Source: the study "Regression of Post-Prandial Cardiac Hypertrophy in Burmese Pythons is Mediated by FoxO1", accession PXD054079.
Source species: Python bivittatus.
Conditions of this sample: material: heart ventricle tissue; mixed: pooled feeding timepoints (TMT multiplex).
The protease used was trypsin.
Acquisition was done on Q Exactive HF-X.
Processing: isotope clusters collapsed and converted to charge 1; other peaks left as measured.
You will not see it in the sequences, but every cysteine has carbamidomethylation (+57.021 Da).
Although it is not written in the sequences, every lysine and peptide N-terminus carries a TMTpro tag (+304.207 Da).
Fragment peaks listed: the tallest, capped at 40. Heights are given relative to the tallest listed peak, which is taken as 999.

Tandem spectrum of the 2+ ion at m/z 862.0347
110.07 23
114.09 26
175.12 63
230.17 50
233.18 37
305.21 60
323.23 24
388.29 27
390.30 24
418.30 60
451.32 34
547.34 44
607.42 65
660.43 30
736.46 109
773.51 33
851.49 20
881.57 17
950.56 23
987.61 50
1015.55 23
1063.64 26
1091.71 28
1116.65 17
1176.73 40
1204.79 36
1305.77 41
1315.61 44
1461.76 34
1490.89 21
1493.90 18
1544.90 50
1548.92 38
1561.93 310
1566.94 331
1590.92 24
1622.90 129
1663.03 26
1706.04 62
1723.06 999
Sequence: LELLVDEKR
How sure: secure
Elemental formula: C65[13C]14H137N15[15N]4O22
Calculated mass: 1722.0537 Da
Precursor error: +0.7 ppm
Intensity explained: 55%
Species: Python bivittatus
Precursor neutral mass: 1722.055 Da
Matched peaks: y1+ 175.12, tag ion 305.21, a1+ 390.30, b1+ 418.30, b2+ 547.34, y2+ 607.42, b3+ 660.43, y3+ 736.46, b4+ 773.51, y4+ 851.49, y5+ 950.56, b6+ 987.61, y6+ 1063.64, b7+ 1116.65, y7+ 1176.73, y8+ 1305.77, precursor+ 1723.06